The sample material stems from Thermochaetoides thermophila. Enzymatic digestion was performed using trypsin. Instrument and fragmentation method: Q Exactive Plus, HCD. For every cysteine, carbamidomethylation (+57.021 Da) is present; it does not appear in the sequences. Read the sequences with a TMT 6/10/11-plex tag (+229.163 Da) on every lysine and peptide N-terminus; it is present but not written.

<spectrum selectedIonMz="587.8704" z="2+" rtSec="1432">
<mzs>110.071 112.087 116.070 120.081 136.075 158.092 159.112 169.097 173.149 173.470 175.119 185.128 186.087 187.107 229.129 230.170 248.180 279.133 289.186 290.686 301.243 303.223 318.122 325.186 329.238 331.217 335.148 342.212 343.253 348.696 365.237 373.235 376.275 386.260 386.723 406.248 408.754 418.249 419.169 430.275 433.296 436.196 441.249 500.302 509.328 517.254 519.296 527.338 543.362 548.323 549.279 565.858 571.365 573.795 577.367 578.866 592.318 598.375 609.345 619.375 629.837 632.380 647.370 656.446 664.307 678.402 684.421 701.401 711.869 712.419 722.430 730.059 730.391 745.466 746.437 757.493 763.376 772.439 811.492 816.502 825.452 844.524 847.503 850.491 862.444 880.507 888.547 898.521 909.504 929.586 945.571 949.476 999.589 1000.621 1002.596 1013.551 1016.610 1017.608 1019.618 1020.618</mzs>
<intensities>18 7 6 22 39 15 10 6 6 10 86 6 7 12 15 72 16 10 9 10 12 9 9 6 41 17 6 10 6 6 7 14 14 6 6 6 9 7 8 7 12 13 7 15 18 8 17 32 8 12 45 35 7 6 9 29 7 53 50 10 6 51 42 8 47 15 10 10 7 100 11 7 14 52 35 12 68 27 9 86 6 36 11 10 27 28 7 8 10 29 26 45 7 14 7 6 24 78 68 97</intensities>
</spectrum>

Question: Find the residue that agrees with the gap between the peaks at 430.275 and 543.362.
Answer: The spacing of 113.087 matches leucine or isoleucine (L/I), whose residue mass is 113.084.

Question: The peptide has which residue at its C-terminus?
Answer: That is arginine (R).

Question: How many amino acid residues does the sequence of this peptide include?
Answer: It contains 9 residues.

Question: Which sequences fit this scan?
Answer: TSTILALAR
ID confidence: 99%

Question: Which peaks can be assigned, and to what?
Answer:
175.12	y1
430.28	y4
543.36	y5
656.45	y6
757.49	y7
844.52	y8
331.22	b1
418.25	b2
519.30	b3
632.38	b4
745.47	b5
816.50	b6
929.59	b7
1000.62	b8
158.09	y1-NH3
229.13	y2-NH3
342.21	y3-NH3
303.22	a1
578.87	prec-H2O²⁺
112.09	imm R-NH3
230.17	intact tag
Looks chimeric with: VPTANVSVVDLTCR, 3+, precursor 587.32. Ions: y2 335.15, y3 436.20, b3 527.34, y4 549.28, b4 598.38, y5 664.31, b5 712.42, y6 763.38, b6 811.49, y7 862.44, b7 898.52, y8 949.48